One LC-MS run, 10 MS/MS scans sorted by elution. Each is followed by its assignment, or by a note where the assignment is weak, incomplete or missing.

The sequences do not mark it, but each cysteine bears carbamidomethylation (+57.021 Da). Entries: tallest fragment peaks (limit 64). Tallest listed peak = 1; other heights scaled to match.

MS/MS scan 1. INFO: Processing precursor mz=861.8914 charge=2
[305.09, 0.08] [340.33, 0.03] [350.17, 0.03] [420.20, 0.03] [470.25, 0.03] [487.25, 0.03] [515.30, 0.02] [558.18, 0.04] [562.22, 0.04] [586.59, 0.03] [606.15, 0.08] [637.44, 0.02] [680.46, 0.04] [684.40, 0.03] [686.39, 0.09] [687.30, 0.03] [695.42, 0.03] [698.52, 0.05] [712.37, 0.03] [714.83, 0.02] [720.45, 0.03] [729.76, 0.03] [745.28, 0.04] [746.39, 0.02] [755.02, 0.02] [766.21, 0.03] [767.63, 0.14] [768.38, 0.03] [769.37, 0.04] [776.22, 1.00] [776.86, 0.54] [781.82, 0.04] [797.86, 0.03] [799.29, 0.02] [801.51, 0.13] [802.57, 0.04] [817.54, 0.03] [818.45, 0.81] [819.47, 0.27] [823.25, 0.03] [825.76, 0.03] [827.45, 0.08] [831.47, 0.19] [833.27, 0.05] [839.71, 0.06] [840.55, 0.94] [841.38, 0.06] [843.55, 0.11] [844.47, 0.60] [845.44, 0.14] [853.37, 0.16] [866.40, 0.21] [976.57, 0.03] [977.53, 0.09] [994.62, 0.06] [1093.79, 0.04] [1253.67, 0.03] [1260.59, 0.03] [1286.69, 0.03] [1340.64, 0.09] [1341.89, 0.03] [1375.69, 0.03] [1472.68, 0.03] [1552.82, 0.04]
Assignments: 305.09 y3 | 420.20 y4 | 606.15 y6 | 769.37 y7 | 866.40 y8 | 994.62 y9 | 1253.67 y11 | 1340.64 y12 | 776.22 y14^2 | 470.25 b4 | 976.57 y9-18 | 977.53 y9-17 | 767.63 y14-18^2 | 712.37 b6-17 | 1286.69 b11-17 | 1472.68 b13-17
Sequence: (carb)-KPNSCVQPYGEDASK
Certainty: 55%
Other possibilities: K(carb)PNSCVQPYGEDASK - 35%
The fragments leave the site open.

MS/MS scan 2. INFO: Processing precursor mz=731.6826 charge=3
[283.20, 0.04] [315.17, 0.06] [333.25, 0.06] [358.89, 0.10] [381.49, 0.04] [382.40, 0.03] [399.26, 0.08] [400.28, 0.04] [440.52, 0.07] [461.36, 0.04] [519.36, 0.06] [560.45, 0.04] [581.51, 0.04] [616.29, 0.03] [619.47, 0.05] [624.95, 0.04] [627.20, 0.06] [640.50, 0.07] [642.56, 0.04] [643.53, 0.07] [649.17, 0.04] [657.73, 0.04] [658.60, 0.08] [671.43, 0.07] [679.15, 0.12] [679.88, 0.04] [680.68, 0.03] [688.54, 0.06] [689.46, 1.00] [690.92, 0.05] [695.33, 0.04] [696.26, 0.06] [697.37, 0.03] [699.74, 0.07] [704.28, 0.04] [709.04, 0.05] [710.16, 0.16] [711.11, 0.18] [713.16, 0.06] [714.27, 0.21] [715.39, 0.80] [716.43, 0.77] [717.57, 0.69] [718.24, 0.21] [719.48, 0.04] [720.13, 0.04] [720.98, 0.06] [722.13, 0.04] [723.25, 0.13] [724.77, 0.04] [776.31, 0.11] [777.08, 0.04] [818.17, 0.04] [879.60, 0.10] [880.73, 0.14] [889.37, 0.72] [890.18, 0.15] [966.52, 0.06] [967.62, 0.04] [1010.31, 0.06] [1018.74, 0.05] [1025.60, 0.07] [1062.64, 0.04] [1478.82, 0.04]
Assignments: 461.36 y5 | 619.47 y7 | 358.89 y8^2 | 879.60 y9 | 440.52 y9^2 | 776.31 y15^2 | 889.37 y17^2 | 643.53 b6 | 399.26 b4-18
Sequence: (carb)-SASKPEPKEETSYPASAAGDK
Certainty: 35%

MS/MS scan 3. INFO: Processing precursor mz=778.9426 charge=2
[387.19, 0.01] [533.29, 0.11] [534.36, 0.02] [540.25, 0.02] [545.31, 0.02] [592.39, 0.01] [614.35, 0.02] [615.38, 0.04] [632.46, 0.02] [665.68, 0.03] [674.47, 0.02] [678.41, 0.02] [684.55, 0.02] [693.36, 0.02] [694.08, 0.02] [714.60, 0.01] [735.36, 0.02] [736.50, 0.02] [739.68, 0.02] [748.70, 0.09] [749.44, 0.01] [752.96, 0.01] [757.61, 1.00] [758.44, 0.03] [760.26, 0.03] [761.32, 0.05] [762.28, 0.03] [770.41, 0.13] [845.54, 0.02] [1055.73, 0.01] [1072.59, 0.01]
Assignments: 674.47 y5
Sequence: AITAQQVK(carb)ELREK
Certainty: 30%
Other possibilities: (carb)-AITAQQVKELREK - 5%
The fragments leave the site open.

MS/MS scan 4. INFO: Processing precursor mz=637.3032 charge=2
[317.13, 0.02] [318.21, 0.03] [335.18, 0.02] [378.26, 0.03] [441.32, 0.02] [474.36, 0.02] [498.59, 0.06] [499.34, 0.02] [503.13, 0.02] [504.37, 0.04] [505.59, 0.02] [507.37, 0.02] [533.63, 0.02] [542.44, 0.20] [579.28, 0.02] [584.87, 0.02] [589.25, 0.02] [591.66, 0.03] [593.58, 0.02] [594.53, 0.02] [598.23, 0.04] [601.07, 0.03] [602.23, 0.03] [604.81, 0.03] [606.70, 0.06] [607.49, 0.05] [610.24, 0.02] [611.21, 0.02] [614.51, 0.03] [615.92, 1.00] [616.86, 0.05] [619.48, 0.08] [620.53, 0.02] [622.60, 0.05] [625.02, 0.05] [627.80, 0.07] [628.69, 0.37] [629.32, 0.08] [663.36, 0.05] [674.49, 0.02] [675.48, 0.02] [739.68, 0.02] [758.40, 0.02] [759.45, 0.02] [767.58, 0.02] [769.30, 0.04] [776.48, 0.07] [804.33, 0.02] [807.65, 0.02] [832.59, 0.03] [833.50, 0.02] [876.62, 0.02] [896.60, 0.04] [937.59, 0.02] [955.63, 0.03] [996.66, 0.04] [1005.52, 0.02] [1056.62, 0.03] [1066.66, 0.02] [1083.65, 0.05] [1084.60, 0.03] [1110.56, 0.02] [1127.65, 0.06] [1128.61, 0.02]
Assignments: 378.26 y3 | 507.37 y4 | 776.48 y6 | 996.66 y8 | 1083.65 y9 | 542.44 y9^2 | 335.18 b3 | 767.58 b6 | 896.60 b7 | 1056.62 b8 | 1127.65 b9 | 628.69 precursor-18^2 | 1084.60 y9 13C | 1128.61 b9 13C
Sequence: (carb)-FSGYIRECAK
Certainty: 90%
Precursor mass error: -0.2 ppm
Share of listed intensity explained: 29%
Protein's organism: Bacillus subtilis

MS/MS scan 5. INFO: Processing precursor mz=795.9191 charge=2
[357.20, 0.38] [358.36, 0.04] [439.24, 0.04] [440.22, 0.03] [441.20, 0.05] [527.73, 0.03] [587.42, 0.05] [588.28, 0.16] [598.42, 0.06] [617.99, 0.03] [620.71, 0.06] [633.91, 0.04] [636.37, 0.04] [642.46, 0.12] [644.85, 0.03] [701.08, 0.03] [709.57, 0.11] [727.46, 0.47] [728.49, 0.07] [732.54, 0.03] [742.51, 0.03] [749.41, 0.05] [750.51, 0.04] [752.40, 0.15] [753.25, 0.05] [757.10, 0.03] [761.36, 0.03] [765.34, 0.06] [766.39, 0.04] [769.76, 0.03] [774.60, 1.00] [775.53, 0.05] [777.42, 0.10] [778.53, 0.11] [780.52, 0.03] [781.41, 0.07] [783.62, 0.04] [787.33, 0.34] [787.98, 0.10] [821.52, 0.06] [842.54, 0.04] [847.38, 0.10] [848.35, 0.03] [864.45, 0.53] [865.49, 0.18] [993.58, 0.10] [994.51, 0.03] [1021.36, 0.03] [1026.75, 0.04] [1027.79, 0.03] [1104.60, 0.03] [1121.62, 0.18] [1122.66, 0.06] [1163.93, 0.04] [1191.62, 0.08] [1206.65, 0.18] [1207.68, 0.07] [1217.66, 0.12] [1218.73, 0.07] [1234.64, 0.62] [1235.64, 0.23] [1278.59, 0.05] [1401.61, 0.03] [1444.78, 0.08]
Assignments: 357.20 y3 | 598.42 y5 | 727.46 y6 | 842.54 y7 | 1026.75 y9 | 636.37 b5 | 749.41 b6 | 864.45 b7 | 993.58 b8 | 1121.62 b9 | 1234.64 b10 | 1444.78 b12 | 709.57 y6-18 | 732.54 b6-17 | 847.38 b7-17 | 1104.60 b9-17 | 1217.66 b10-17 | 1206.65 a10 | 787.33 precursor-18^2 | 358.36 y3 13C | 728.49 y6 13C | 848.35 b7-17 13C | 865.49 b7 13C | 994.51 b8 13C | 1027.79 y9 13C | 1122.66 b9 13C | 1218.73 b10-17 13C | 1235.64 b10 13C
Sequence: (carb)-YAMRALDEQIPLK
Certainty: 65%

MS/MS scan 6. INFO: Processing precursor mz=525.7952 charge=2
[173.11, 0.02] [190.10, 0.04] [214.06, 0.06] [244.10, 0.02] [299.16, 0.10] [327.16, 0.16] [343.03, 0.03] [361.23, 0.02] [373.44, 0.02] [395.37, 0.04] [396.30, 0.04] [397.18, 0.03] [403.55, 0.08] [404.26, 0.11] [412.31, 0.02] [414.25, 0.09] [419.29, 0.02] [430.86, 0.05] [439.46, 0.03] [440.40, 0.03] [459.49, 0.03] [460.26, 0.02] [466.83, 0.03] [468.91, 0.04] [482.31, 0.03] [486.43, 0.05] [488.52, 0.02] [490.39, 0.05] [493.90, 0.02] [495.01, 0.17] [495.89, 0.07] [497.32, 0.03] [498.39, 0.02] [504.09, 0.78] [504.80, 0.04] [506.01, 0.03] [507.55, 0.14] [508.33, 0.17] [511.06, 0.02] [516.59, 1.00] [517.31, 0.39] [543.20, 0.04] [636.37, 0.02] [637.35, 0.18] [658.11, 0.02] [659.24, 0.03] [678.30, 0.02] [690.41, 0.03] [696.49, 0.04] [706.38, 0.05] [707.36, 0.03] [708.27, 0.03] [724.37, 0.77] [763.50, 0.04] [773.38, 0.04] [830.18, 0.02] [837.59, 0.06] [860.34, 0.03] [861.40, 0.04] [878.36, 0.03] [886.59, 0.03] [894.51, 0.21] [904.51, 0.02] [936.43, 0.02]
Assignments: 361.23 y3 | 490.39 y4 | 637.35 y5 | 724.37 y6 | 894.51 y8 | 214.06 b2 | 327.16 b3 | 414.25 b4 | 690.41 b6 | 904.51 b8 | 706.38 y6-18 | 543.20 b5-18 | 773.38 b7-18 | 299.16 a3 | 516.59 precursor-18^2
Sequence: (carb)-LGISFETIK
Certainty: 85%
Precursor mass error: +0.1 ppm
Share of listed intensity explained: 47%
Protein's organism: Bacillus subtilis

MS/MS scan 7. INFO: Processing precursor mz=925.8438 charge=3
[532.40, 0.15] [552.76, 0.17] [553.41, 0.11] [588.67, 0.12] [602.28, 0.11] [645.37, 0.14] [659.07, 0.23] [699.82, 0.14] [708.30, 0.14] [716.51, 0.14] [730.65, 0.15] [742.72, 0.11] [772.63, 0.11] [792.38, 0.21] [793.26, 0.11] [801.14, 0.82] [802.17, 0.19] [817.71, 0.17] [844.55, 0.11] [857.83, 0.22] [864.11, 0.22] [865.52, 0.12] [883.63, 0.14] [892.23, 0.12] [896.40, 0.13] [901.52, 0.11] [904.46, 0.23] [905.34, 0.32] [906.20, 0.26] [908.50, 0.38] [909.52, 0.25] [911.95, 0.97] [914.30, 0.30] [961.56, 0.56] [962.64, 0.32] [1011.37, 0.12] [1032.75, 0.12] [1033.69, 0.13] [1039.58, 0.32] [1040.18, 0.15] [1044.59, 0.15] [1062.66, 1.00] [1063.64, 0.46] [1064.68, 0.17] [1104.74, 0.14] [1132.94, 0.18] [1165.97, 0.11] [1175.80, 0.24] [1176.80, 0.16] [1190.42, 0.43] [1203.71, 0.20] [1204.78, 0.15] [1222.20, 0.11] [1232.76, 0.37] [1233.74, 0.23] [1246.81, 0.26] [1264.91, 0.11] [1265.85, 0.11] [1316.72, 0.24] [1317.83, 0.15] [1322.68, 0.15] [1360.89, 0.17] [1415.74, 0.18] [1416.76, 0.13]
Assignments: 532.40 y4 | 645.37 y5 | 716.51 y6 | 904.46 y8 | 961.56 y9 | 1062.66 y10 | 1175.80 y11 | 1232.76 y12 | 1360.89 y13 | 730.65 y14^2 | 914.30 y17^2 | 1104.74 b9 | 1203.71 b10 | 1316.72 b11 | 659.07 b11^2 | 772.63 b13^2 | 801.14 b14^2 | 857.83 b15^2 | 908.50 b16^2 | 1044.59 y10-18 | 1264.91 b23^2 or y23-18^2 | 962.64 y9 13C | 1063.64 y10 13C | 1176.80 y11 13C | 1204.78 b10 13C | 1233.74 y12 13C | 1317.83 b11 13C
Sequence: (carb)-SVFINKDTRVIVQGITGSTALFHTK
Certainty: 80%
Other possibilities: SVFINK(carb)DTRVIVQGITGSTALFHTK - 5%
The fragments leave the site open.
Protein's organism: Bacillus subtilis

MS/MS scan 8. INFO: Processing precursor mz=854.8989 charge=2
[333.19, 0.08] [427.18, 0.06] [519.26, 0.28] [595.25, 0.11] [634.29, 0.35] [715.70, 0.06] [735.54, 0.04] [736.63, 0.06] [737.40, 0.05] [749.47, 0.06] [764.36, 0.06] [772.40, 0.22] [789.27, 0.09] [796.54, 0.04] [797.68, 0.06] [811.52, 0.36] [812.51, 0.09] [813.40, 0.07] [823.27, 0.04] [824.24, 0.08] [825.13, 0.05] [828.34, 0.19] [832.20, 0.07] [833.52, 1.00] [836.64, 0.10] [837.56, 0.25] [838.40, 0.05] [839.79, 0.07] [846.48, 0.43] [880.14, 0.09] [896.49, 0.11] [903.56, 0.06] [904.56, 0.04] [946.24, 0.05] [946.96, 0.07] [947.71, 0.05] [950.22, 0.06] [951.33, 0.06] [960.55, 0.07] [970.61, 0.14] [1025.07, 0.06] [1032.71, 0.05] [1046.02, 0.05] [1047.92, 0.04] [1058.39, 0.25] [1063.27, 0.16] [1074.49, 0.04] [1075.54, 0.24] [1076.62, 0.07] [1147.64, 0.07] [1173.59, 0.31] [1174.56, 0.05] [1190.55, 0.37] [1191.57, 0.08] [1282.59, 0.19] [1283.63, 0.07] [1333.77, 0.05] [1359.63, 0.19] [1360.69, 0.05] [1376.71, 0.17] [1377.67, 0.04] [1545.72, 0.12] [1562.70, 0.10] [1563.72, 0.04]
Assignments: 333.19 y2 | 519.26 y3 | 634.29 y4 | 749.47 y5 | 896.49 y6 | 1282.59 y10 | 427.18 b3 | 595.25 b5 | 813.40 b7 | 960.55 b8 | 1075.54 b9 | 1190.55 b10 | 1376.71 b11 | 1562.70 b12 | 796.54 b7-17 | 1173.59 b10-17 | 1359.63 b11-17 | 1545.72 b12-17 | 1076.62 b9 13C | 1174.56 b10-17 13C | 1191.57 b10 13C | 1283.63 y10 13C | 1360.69 b11-17 13C | 1377.67 b11 13C | 1563.72 b12 13C
Sequence: (carb)-RQVPASMFDDWWK
Certainty: 70%

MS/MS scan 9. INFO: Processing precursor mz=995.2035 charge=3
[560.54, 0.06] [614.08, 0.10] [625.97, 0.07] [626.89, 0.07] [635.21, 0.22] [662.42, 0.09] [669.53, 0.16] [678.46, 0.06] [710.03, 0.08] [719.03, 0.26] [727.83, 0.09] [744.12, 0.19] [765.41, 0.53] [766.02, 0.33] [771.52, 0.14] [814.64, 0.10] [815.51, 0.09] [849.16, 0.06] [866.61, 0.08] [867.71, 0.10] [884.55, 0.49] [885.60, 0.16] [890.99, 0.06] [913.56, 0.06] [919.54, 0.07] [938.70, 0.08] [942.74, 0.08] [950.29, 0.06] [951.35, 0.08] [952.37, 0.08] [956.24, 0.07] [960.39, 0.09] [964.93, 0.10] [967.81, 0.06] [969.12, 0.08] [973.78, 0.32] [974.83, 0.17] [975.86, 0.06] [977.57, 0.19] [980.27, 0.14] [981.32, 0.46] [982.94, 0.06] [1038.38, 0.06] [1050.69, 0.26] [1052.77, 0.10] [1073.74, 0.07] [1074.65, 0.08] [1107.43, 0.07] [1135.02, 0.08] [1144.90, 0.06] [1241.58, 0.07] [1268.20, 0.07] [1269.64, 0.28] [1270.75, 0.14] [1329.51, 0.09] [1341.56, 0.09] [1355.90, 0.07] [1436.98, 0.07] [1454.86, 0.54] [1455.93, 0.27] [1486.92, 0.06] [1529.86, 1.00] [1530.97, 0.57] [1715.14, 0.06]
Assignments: nothing assigned
Sequence: not identified

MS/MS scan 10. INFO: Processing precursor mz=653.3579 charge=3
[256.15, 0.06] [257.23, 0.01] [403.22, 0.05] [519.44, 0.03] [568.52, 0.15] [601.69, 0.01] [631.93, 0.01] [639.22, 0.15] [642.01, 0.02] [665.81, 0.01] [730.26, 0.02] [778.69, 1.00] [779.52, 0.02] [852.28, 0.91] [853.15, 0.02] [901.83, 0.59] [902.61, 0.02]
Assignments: 730.26 y13^2 | 778.69 y14^2 | 519.44 y14^3 | 852.28 y15^2 | 568.52 y15^3 | 901.83 y16^2 | 256.15 b2 | 403.22 b3
Sequence: (carb)-IVFPEGLDERILEAVSK
Certainty: 35%

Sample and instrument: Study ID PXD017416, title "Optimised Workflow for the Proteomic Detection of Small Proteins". Source organism: Bacillus subtilis subsp. subtilis str. 168. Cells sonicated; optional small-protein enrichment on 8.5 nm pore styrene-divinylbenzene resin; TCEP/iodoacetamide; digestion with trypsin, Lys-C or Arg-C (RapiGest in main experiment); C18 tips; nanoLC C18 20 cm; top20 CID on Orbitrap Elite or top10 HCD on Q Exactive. Digest: trypsin. The data were collected using CID fragmentation. Expect fragment mass errors of up to 0.5 m/z.